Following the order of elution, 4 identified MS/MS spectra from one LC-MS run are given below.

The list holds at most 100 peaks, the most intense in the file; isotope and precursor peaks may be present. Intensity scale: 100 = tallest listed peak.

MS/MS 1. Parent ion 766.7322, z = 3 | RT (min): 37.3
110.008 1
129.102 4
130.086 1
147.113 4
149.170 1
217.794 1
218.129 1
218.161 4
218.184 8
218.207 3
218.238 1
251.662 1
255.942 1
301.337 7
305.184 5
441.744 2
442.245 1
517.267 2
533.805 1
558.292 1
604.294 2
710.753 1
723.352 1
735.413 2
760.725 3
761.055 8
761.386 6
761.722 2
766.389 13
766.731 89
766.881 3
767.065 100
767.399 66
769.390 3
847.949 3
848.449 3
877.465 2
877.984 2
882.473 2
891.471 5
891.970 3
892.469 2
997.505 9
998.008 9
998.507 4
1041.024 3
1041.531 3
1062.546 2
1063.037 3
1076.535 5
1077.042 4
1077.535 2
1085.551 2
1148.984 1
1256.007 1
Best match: RVQSSPNLLAAGRESQSPDSAK
Conf.: 0.90
Precursor mass error: +1.0 ppm
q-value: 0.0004
Protein: Isoform 5 of Sorbin and SH3 domain-containing protein 2 (Sorbs2, Q3UTJ2-5)
Protein positions: 24-45
Identified fragments: y1-H2O = 129.102, y1-NH3 = 130.086, y1 = 147.113, y3 = 305.184, b8^2 = 441.744, b8^2 13C = 442.245, y5 = 517.267, b10^2 = 533.805, b5 = 558.292, y6 = 604.294, p-H2O^3 = 760.725, p-NH3^3 = 761.055, p-NH3^3 13C = 761.386, p-NH3^3 13C2 = 761.722, p^3 = 766.731, p^3 13C = 767.065, p^3 13C2 = 767.399, b7 = 769.390, b16^2 = 847.949, b16^2 13C = 848.449, b8 = 882.473, b17^2 = 891.471, b17^2 13C = 891.970, b17^2 13C2 = 892.469, b19^2 = 997.505, b19^2 13C = 998.008, b19^2 13C2 = 998.507, b20^2 = 1041.024, b20^2 13C = 1041.531, y21-H2O^2 = 1062.546, b21^2 = 1076.535, b21^2 13C = 1077.042, b21^2 13C2 = 1077.535

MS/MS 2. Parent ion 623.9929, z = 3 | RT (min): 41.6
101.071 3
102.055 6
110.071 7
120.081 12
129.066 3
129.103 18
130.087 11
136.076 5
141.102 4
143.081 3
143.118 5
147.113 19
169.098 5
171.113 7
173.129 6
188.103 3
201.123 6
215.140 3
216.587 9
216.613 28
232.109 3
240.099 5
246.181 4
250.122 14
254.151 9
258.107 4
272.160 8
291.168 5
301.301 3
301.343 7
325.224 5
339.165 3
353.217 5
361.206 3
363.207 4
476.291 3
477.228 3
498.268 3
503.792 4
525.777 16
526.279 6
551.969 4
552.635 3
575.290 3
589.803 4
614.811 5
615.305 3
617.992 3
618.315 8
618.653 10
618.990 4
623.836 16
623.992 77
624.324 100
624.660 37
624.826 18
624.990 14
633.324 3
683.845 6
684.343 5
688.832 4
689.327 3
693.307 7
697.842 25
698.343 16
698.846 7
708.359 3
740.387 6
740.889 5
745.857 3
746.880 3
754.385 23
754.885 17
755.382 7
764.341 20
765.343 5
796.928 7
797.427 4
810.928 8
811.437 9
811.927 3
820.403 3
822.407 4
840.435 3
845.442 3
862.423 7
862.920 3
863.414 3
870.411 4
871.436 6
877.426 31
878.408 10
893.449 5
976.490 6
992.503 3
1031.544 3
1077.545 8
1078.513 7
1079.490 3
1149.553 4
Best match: SERRGIHVDQSELLCK
Conf.: 0.90
Precursor mass error: +2.2 ppm
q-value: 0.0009
Protein: Rab5 GDP/GTP exchange factor (Rabgef1, Q9JM13)
Protein positions: 5-20
Identified fragments: imm Q = 101.071, imm E = 102.055, imm H = 110.071, y1-H2O = 129.103, y1-NH3 = 130.087, y1 = 147.113, y2-H2O = 232.109, y2 = 250.122, y3 = 363.207, y4 = 476.291, b9^2 = 525.777, b9^2 13C = 526.279, y14^3 = 551.969, b10^2 = 589.803, p-H2O^3 = 617.992, p-NH3^3 = 618.315, p-NH3^3 13C = 618.653, p-NH3^3 13C2 = 618.990, p^3 = 623.992, p^3 13C = 624.324, p^3 13C2 = 624.660, p^3 13C3 = 624.990, b11^2 = 633.324, b12-H2O^2 = 688.832, b12-H2O^2 13C = 689.327, b12^2 = 697.842, b12^2 13C = 698.343, b12^2 13C2 = 698.846, y13-H2O^2 = 740.387, y13-H2O^2 13C = 740.889, b13^2 = 754.385, b13^2 13C = 754.885, b13^2 13C2 = 755.382, b14^2 = 810.928, b14^2 13C = 811.437

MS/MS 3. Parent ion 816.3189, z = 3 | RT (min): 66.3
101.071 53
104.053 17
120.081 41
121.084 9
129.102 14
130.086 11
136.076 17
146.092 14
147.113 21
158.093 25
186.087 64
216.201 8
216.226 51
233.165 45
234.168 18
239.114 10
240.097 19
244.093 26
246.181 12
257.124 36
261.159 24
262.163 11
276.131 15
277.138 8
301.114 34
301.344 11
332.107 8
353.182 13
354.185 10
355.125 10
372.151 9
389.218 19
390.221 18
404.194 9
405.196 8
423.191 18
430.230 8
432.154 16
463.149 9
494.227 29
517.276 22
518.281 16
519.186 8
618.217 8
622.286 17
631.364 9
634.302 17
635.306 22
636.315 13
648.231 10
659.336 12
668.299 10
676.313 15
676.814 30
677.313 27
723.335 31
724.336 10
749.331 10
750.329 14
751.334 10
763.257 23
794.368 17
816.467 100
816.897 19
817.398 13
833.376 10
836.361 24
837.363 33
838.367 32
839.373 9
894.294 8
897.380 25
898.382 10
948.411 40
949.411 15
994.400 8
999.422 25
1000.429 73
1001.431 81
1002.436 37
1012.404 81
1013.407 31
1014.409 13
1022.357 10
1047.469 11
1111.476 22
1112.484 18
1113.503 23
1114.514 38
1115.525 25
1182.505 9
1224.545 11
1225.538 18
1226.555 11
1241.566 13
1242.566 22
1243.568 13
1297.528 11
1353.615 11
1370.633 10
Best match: NADMSEDMQQDAVDCATQAM(ox)EK
Conf.: 0.99
Precursor mass error: -1.8 ppm
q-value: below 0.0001
Protein: Dynein light chain 2, cytoplasmic (Dynll2, Q9D0M5)
Protein positions: 10-31
Identified fragments: imm Q = 101.071, imm M = 104.053, y1-H2O = 129.102, y1-NH3 = 130.086, y1 = 147.113, a2 = 158.093, b2 = 186.087, b3 = 301.114, internal-SED = 332.107, internal-QQD = 372.151, y3 = 423.191, y4-CH4SO = 430.230, b4 = 432.154, internal-DMSE = 463.149, y4 = 494.227, b5 = 519.186, y5 = 622.286, b6 = 648.231, y6-CH4SO = 659.336, y6 = 723.335, y6 13C = 724.336, b7 = 763.257, y7 = 794.368, y8-CH4SO = 833.376, b8 = 894.294, y8 = 897.380, y8 13C = 898.382, y9-CH4SO = 948.411, y9-CH4SO 13C = 949.411, y9-H2O = 994.400, y9 = 1012.404, y9 13C = 1013.407, y9 13C2 = 1014.409, b9 = 1022.357, y10 = 1111.476, y10 13C = 1112.484, y11 = 1182.505, y12 = 1297.528
Looks chimeric with: LFQQIYSDGSDEVK (2+, m/z 814.89): y2 = 246.181, b2 = 261.159, b3 = 389.218, b4 = 517.276, y6 = 634.302, y7 = 749.331, y8 = 836.361, y9 = 999.422

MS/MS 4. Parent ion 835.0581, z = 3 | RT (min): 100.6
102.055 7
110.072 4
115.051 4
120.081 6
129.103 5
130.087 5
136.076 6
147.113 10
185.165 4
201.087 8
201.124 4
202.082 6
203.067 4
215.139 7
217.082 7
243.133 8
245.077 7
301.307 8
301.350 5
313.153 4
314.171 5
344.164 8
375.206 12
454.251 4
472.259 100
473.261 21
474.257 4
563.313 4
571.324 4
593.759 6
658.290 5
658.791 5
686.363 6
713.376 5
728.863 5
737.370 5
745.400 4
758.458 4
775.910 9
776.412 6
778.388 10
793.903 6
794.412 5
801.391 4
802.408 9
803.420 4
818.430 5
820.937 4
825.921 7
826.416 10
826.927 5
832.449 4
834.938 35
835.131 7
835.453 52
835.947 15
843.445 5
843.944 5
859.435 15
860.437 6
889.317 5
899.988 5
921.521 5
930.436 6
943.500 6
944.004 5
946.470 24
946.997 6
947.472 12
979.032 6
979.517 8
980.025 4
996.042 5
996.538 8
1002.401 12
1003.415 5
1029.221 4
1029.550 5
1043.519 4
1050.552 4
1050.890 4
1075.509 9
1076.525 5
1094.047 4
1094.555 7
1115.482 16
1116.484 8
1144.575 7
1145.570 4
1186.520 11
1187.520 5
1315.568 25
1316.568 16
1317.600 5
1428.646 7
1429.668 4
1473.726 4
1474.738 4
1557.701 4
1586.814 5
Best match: DEDDEERIIAELESGGSSVPPMK
Conf.: 0.99
Precursor mass error: +3.7 ppm
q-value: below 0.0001
Protein: SRC kinase signaling inhibitor 1 (Srcin1, Q9QWI6)
Protein positions: 1145-1167
Identified fragments: imm E = 102.055, internal-GG = 115.051, y1-H2O = 129.103, y1-NH3 = 130.087, y1 = 147.113, internal-AE = 201.087, internal-SGG = 202.082, internal-EL-CO = 215.139, a2 = 217.082, internal-EL = 243.133, b2 = 245.077, internal-IAE = 314.171, y3 = 375.206, y4-H2O = 454.251, y4 = 472.259, y4 13C = 473.261, y5 = 571.324, b10^2 = 593.759, b11^2 = 658.290, b11^2 13C = 658.791, y7 = 745.400, y8 = 802.408, y9 = 859.435, y9 13C = 860.437, b7 = 889.317, y10 = 946.470, y10 13C = 947.472, b8 = 1002.401, y11 = 1075.509, b9 = 1115.482, b9 13C = 1116.484, b10 = 1186.520, b10 13C = 1187.520, b11 = 1315.568, b11 13C = 1316.568, b12 = 1428.646, b13 = 1557.701

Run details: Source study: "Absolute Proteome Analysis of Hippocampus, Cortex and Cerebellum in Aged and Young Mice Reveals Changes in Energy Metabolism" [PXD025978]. Sampled organism(s): Mus musculus. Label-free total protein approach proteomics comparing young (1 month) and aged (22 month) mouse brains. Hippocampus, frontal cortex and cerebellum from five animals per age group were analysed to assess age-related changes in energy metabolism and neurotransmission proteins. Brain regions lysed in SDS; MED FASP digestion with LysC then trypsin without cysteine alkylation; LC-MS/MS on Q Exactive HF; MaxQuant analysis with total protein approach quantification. Sample details: strain: C57BL/10J; extract: SDS lysate, MED FASP LysC and trypsin digest. Digestion protease: trypsin. Setup: Q Exactive HF, HCD.